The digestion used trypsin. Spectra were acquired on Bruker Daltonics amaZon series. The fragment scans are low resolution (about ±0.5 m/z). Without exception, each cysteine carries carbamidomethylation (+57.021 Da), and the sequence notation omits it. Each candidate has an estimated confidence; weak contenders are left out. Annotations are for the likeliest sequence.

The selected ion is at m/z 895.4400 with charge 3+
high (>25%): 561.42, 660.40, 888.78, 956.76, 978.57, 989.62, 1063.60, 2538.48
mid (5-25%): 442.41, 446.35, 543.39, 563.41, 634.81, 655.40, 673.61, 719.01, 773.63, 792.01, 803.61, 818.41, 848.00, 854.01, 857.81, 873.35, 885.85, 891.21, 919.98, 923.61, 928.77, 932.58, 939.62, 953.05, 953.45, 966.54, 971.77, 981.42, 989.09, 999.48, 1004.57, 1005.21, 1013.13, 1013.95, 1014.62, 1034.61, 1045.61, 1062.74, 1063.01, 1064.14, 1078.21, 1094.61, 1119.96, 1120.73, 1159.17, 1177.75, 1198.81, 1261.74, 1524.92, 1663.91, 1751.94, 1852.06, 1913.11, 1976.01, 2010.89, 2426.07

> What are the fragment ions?
y(4) at 446.35; y(5)-18 at 543.39; y(5) at 561.42; b(5) at 655.40; y(6) at 660.40; y(7) at 773.63; b(14)^2 at 792.01; y(8) at 888.78; b(17)^2 at 956.76; b(8) at 966.54; y(9)-18 at 971.77; y(9) at 989.62; b(18)^2 at 1013.13; b(19)^2 at 1063.01; b(20)^2 at 1119.96; b(21)^2 at 1177.75; b(23) at 2538.48

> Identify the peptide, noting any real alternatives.
FESYKPDVIVAFEGLTDLVDDALK
P(correct): 99%

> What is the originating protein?
AMP binding domains-containing protein (dnl_54330, A0A975GIX6), residues 143 to 166.

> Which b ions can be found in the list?
b5, b8, b14, b17, b18, b19, b20, b21 and b23.

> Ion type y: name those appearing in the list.
y4, y5, y6, y7, y8 and y9.